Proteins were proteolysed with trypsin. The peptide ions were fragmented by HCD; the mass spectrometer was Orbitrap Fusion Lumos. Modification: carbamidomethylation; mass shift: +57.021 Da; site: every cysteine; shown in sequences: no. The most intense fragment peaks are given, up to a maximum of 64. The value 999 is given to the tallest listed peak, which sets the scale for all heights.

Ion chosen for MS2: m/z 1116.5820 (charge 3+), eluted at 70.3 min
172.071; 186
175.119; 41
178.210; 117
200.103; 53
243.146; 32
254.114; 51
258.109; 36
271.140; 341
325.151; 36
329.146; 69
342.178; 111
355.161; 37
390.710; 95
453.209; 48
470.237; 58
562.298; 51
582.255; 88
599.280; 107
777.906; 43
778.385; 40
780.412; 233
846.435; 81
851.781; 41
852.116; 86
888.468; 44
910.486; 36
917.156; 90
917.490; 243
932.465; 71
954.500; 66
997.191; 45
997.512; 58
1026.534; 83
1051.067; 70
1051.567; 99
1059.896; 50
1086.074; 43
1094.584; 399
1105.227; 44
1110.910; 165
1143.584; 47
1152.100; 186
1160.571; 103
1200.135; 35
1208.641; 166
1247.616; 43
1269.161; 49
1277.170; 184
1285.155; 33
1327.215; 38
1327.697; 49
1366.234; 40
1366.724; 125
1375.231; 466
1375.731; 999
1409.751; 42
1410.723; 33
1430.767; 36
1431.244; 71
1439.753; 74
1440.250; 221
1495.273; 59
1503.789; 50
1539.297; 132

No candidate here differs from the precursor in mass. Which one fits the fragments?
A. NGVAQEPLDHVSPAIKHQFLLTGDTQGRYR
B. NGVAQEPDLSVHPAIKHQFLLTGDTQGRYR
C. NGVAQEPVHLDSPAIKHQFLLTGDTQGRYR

C

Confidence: 99%
Annotated peaks: y1+ = 175.119, y6+ = 780.412, y6++ = 390.710, y13++ = 777.906, y14++ = 846.435, y15++ = 910.486, y18++ = 1051.067, y19++ = 1094.584, y20++ = 1152.100, y21++ = 1208.641, y22++ = 1277.170, y24++ = 1375.231, y25++ = 1439.753, y26++ = 1503.789, y27++ = 1539.297, y27+++ = 1026.534, b2+ = 172.071, b3+ = 271.140, b4+ = 342.178, b5+ = 470.237, b6+ = 599.280, b9+ = 932.465, b11+ = 1160.571, y19-NH3++ = 1086.074, y20-NH3++ = 1143.584, y21-NH3++ = 1200.135, y24-H2O++ = 1366.234, y24-NH3++ = 1366.724, y25-NH3++ = 1431.244, y26-NH3++ = 1495.273, b3-NH3+ = 254.114, b4-NH3+ = 325.151, b5-NH3+ = 453.209, b6-NH3+ = 582.255, b17-H2O++ = 888.468, a3+ = 243.146, precursor-NH3+++ = 1110.910, internal-AQ = 200.103, internal-QE = 258.109, internal-AQE = 329.146, internal-QEP = 355.161, internal-PVHLD = 562.298, y18++ isotope = 1051.567, y24++ isotope = 1375.731, y25++ isotope = 1440.250